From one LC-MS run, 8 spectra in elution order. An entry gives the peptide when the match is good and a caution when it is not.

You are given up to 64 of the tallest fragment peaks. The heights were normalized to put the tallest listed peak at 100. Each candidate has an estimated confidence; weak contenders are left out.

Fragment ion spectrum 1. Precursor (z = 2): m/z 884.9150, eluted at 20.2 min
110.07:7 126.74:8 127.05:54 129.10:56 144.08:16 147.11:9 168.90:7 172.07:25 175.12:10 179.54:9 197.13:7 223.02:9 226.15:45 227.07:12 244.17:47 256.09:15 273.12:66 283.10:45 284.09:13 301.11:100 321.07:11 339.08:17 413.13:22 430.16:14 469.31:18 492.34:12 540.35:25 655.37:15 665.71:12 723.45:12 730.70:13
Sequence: [Carbamidomethyl]-NEEPSEEEIDAPKPK, moderate or NE[Carbamidomethyl]EPSEEEIDAPKPK, very weak
Same sequence; the site is what is uncertain.
Precursor neutral mass: 1767.815 Da
Peak identities, taking the likeliest candidate: 129.10 = y1-H2O+, 144.08 = a1+, 147.11 = y1+, 172.07 = b1+, 226.15 = y2-H2O+, 244.17 = y2+, 273.12 = a2+, 283.10 = b2-H2O+, 284.09 = b2-NH3+, 301.11 = b2+, 413.13 = b3-NH3+, 430.16 = b3+, 469.31 = y4+, 540.35 = y5+, 655.37 = y6+

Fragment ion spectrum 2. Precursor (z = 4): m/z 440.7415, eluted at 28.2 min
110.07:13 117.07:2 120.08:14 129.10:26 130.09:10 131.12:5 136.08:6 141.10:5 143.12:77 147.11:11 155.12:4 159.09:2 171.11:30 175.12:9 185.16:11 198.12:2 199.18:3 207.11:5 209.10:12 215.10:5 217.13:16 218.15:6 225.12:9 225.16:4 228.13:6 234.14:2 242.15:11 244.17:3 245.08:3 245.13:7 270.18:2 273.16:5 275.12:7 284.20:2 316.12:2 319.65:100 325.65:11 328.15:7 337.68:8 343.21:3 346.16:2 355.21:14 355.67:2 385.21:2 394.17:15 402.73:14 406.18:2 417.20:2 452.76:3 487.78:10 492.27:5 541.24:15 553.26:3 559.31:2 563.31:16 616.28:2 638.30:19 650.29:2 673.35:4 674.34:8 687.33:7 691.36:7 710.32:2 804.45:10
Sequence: [Carbamidomethyl]-SKVDEAVAVLQAHHAK, moderate
Precursor neutral mass: 1758.937 Da
Peak identities: 110.07 = H immonium, 117.07 = a1+, 129.10 = y1-H2O+, 130.09 = y1-NH3+, 147.11 = y1+, 218.15 = y2+, 242.15 = internal AVA, 270.18 = internal VAV, 273.16 = b2+, 284.20 = internal AVL, 316.12 = internal DEA, 337.68 = y6-NH3++, 346.16 = internal AHH, 355.21 = y3+, 402.73 = y7++, 417.20 = internal AHHA, 487.78 = y9++, 492.27 = y4+, 563.31 = y5+, 674.34 = y6-NH3+, 687.33 = b6+, 691.36 = y6+, 804.45 = y7+

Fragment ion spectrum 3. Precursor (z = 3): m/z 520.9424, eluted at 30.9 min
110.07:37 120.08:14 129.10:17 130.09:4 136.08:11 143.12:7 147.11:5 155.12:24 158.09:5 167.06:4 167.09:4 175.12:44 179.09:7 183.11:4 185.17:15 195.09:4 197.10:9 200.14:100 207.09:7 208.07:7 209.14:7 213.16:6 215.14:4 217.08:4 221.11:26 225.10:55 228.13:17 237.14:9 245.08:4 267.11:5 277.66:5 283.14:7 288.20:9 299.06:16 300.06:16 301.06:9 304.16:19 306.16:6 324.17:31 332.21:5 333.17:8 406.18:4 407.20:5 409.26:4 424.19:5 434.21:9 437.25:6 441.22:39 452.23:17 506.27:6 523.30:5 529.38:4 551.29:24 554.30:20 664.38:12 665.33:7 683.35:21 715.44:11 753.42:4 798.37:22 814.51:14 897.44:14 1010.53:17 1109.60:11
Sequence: [Carbamidomethyl]-GISHVIVDEIHER, moderate
Precursor neutral mass: 1559.805 Da
Peak identities: 110.07 = H immonium, 158.09 = y1-NH3+, 175.12 = y1+, 185.17 = internal VI-CO, 197.10 = internal SH-CO, 200.14 = a2+, 207.09 = internal SH-H2O, 209.14 = internal HV-CO, 213.16 = internal VI, 217.08 = internal DE-CO, 221.11 = y3++, 225.10 = internal SH, 228.13 = b2+, 237.14 = internal HV, 245.08 = internal DE, 267.11 = internal HE, 277.66 = y4++, 304.16 = y2+, 306.16 = internal SHV-H2O, 324.17 = internal SHV, 333.17 = y5-H2O++, 424.19 = y3-NH3+, 437.25 = internal ISHV, 441.22 = y3+, 452.23 = b4+, 523.30 = a5+, 551.29 = b5+, 554.30 = y4+, 664.38 = b6+, 665.33 = y5-H2O+, 683.35 = y5+, 798.37 = y6+, 897.44 = y7+, 1010.53 = y8+, 1109.60 = y9+

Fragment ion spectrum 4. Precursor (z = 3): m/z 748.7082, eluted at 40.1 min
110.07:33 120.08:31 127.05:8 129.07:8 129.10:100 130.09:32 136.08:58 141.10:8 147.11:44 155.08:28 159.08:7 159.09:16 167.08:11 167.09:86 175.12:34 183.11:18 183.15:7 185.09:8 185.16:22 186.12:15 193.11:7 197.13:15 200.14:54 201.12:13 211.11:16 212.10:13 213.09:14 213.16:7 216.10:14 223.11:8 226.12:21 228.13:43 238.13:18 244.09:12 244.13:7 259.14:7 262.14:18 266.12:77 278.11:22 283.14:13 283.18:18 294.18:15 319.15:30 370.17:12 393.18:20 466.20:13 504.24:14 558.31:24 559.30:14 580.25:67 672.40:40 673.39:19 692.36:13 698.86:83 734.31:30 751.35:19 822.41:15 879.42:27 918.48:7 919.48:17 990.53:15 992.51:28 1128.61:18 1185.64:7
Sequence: [Carbamidomethyl]-HAAENPGKYNILGTNTIMDK, weak or H[Carbamidomethyl]AAENPGKYNILGTNTIMDK, very weak
Same sequence; the site is what is uncertain.
Precursor neutral mass: 2243.103 Da
Peak identities, taking the likeliest candidate: 110.07 = H immonium, 129.10 = y1-H2O+, 130.09 = y1-NH3+, 136.08 = Y immonium, 147.11 = y1+, 155.08 = internal PG, 159.08 = internal GT, 167.09 = a1+, 186.12 = internal GK, 200.14 = internal NI-CO, 212.10 = internal NP, 216.10 = internal TN, 228.13 = internal NI, 238.13 = a2+, 244.09 = internal EN, 244.13 = y2-H2O+, 262.14 = y2+, 266.12 = b2+, 278.11 = internal YN, 283.18 = internal PGK, 319.15 = b3-H2O+, 393.18 = y3+, 466.20 = b4+, 504.24 = b9-H2O++, 580.25 = b5+, 734.31 = b7+, 822.41 = y7+, 879.42 = y8+, 992.51 = y9+

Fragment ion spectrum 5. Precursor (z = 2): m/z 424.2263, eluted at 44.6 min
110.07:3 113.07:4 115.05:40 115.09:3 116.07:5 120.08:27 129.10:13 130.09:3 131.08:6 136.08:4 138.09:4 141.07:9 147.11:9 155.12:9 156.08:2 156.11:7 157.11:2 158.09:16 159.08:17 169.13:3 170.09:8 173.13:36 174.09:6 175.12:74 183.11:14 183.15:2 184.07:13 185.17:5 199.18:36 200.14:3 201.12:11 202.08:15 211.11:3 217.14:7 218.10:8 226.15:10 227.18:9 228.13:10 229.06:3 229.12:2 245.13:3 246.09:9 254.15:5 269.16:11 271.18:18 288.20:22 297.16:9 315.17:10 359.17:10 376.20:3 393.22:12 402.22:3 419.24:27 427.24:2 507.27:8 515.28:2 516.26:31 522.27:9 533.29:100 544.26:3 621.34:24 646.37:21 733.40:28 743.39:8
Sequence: [Carbamyl]-ASINMLR, strong
Explained intensity: 65%
Precursor neutral mass: 846.438 Da
Peak identities: 115.05 = b1+, 157.11 = y1-H2O+, 158.09 = y1-NH3+, 173.13 = internal SI-CO, 174.09 = a2+, 175.12 = y1+, 183.11 = internal SI-H2O, 184.07 = b2-H2O+, 200.14 = internal IN-CO, 201.12 = internal SI, 202.08 = b2+, 217.14 = internal ML-CO, 218.10 = internal NM-CO, 228.13 = internal IN, 245.13 = internal ML, 246.09 = internal NM, 271.18 = y2-NH3+, 288.20 = y2+, 297.16 = b3-H2O+, 315.17 = b3+, 359.17 = internal INM, 402.22 = y3-NH3+, 419.24 = y3+, 515.28 = y4-H2O+, 516.26 = y4-NH3+, 533.29 = y4+, 646.37 = y5+, 733.40 = y6+

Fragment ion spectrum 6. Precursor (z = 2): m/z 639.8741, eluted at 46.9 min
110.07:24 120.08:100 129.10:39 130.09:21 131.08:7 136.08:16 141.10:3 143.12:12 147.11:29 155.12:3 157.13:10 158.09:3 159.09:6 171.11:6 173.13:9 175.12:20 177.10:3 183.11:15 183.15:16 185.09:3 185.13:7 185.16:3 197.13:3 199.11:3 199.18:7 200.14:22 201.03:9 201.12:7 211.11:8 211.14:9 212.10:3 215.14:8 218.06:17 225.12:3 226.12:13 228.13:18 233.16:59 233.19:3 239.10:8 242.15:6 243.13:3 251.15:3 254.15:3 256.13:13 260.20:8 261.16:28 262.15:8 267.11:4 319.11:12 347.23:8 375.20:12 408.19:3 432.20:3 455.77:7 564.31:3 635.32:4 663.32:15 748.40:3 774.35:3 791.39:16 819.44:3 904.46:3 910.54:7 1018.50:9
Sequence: [Carbamidomethyl]-TPLHEIALSIK, weak
Precursor neutral mass: 1277.734 Da
Peak identities: 110.07 = H immonium, 129.10 = y1-H2O+, 130.09 = y1-NH3+, 131.08 = a1+, 147.11 = y1+, 228.13 = a2+, 256.13 = b2+, 260.20 = y2+, 347.23 = y3+, 455.77 = y8++, 635.32 = b5+, 748.40 = b6+, 819.44 = b7+, 910.54 = y8+

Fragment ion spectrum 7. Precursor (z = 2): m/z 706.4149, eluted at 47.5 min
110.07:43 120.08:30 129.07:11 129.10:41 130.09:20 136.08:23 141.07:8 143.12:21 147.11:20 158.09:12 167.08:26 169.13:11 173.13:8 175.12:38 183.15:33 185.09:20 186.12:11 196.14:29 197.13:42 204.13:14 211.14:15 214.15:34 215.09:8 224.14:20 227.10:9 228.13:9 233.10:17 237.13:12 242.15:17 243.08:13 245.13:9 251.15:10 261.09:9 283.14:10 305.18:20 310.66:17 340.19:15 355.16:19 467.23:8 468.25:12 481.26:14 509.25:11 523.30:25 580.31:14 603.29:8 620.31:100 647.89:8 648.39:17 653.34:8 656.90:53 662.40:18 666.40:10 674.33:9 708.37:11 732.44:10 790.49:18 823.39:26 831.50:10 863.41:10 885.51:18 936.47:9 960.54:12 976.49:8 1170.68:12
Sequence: QLPLEVDLTK[Carbamidomethyl]AK, very weak or QLPLEVD[Carbamidomethyl]LTKAK, very weak
Same sequence; the site is what is uncertain.
Precursor neutral mass: 1410.815 Da
Peak identities, taking the likeliest candidate: 129.10 = y1-H2O+, 130.09 = y1-NH3+, 147.11 = y1+, 214.15 = a2+, 224.14 = b2-H2O+, 242.15 = b2+, 831.50 = y7+, 960.54 = y8+, 1170.68 = y10+

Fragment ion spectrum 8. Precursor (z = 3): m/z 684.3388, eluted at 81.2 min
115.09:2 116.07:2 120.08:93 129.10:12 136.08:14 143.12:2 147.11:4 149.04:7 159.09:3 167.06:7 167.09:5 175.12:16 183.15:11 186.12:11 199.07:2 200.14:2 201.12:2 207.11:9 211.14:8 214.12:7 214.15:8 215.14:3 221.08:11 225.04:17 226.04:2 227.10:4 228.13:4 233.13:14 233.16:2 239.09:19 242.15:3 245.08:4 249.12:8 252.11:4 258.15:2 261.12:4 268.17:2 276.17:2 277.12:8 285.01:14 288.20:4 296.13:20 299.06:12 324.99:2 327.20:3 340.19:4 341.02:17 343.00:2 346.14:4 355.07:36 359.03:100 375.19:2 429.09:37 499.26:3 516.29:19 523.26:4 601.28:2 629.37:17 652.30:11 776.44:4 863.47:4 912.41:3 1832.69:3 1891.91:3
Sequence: [Carbamidomethyl]-THNLEPYFESFINNLR, weak or TH[Carbamidomethyl]NLEPYFESFINNLR, very weak
Same sequence; the site is what is uncertain.
Precursor neutral mass: 2049.995 Da
Peak identities, taking the likeliest candidate: 120.08 = F immonium, 136.08 = Y immonium, 175.12 = y1+, 288.20 = y2+, 296.13 = b2+, 340.19 = internal LEP, 375.19 = b6++, 499.26 = y4-NH3+, 516.29 = y4+, 523.26 = b4+, 629.37 = y5+, 652.30 = b5+, 776.44 = y6+, 863.47 = y7+, 912.41 = b7+

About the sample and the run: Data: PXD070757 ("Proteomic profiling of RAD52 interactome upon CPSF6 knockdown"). The sample was sourced from Homo sapiens. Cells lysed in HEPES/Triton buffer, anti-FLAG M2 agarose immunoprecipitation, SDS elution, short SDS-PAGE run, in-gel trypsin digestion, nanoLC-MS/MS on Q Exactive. Conditions of this sample: strain: HEK293T; material: cells; genotype: control shRNA; treatment: RAD52-FLAG bait; extract: anti-FLAG immunoprecipitation. Digestion: trypsin. Precursors were fragmented using HCD; instrument: Q Exactive.